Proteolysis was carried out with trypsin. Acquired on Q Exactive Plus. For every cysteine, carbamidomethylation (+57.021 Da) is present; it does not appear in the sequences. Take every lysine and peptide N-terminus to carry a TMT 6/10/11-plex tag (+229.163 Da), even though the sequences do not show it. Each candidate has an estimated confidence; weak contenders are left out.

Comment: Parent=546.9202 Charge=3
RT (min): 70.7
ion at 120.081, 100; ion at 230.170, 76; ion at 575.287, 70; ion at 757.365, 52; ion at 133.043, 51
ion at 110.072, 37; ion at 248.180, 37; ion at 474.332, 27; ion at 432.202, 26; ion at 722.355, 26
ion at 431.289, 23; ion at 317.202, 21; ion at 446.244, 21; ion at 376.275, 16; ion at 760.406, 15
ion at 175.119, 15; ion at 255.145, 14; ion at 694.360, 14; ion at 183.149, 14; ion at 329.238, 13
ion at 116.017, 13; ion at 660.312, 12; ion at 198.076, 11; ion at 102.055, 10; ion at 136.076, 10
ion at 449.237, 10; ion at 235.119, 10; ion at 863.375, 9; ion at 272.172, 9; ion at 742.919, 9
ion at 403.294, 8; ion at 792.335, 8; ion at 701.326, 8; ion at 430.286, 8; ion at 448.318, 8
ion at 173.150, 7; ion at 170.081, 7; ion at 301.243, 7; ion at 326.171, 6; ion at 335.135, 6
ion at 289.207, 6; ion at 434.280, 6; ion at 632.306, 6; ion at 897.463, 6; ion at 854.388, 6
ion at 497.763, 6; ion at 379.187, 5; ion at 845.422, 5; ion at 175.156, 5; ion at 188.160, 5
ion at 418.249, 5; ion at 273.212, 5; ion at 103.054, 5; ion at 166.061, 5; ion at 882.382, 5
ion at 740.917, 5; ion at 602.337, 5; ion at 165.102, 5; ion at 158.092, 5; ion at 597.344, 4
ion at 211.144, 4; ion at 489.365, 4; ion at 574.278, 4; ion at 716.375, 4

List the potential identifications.
SEEFCPLDCPR
Reliability: high

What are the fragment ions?
  120.081 immonium F
  230.170 intact tag
  575.287 b3
  757.365 y6
  133.043 immonium C(cam)
  432.202 y3
  722.355 b4
  317.202 b1
  446.244 b2
  175.119 y1
  255.145 y2-NH3
  694.360 a4
  183.149 internal PL-CO
  660.312 y5
  102.055 immonium E
  272.172 y2
  326.171 internal PLD
  289.207 a1
  854.388 a5
  379.187 y6^2
  418.249 a2
  882.382 b5
  158.092 y1-NH3
  211.144 internal PL

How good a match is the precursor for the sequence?
Since the calculated m/z is 546.9200, the error works out to +0.4 ppm.

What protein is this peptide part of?
Fc gamma binding protein (FCGBP, A0A3Q2I7S8), residues 831 to 841.